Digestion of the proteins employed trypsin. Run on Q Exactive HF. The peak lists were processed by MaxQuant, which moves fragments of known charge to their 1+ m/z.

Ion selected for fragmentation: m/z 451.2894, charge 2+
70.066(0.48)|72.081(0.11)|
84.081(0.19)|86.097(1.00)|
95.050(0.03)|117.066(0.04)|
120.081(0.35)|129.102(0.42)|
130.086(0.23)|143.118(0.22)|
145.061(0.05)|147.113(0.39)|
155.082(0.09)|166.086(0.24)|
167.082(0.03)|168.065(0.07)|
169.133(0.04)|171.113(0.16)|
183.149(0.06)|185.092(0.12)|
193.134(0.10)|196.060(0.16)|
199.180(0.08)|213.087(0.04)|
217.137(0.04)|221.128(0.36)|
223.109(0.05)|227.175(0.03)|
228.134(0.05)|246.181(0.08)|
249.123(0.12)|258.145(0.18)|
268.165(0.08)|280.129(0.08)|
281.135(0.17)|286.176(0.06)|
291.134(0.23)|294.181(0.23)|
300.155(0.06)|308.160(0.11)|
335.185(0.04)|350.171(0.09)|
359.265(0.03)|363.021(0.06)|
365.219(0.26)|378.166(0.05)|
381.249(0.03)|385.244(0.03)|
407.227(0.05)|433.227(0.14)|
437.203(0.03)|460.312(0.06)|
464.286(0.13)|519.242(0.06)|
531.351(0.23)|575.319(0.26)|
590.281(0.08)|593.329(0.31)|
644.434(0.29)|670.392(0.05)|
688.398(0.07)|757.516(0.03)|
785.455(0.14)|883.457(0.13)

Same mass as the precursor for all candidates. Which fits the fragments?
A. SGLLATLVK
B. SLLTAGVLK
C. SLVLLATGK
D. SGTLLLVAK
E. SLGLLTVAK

Answer: A

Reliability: near certain
What each peak is: {"Imm-V": 72.081, "Imm-K-17": 84.081, "Imm-L/I": 86.097, "a2": 117.066, "y1-18": 129.102, "y1-17": 130.086, "b2": 145.061, "y1": 147.113, "y2": 246.181, "b3": 258.145, "int LAT-18": 268.165, "int LAT": 286.176, "y3": 359.265, "int ATLV": 385.244, "y4": 460.312, "y5": 531.351, "y6": 644.434, "y7": 757.516}